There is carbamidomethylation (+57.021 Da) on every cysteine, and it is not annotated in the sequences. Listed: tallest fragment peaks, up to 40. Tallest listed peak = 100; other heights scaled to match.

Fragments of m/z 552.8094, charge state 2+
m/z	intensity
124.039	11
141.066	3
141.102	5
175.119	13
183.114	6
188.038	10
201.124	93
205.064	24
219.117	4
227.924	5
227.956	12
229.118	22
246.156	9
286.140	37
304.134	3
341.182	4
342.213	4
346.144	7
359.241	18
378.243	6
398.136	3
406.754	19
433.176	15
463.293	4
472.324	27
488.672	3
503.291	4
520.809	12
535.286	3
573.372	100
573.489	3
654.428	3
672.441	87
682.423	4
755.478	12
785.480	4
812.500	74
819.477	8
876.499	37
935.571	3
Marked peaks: y1 at 175.119, y2 at 246.156, y3 at 359.241, y4 at 472.324, y5 at 573.372, y6 at 672.441, y7 at 819.477, y8 at 876.499, b2 at 229.118, b3 at 286.140, b4 at 433.176, y3-NH3 at 342.213, y6-H2O at 654.428, y7-CH4SO at 755.478, y8-CH4SO at 812.500, a2 at 201.124, prec-CH4SO++ at 520.809, int. GM(+15.99) at 205.064, int. GM(+15.99)V at 304.134
Candidate: DLGM(+15.99)VTILAR - firm
Molecular formula: C47H85N13O15S
Calculated mass: 1103.6009 Da
Matched intensity: 83%
Backbone bonds with an ion: 8 of 9
Residues whose order the peaks leave open: D1-L2

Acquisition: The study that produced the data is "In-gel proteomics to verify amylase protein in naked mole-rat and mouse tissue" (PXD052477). The study's record names Mus musculus and Heterocephalus glaber. Peptides were produced with trypsin as the protease. MS2 spectra: HCD, acquired on Orbitrap Exploris 480.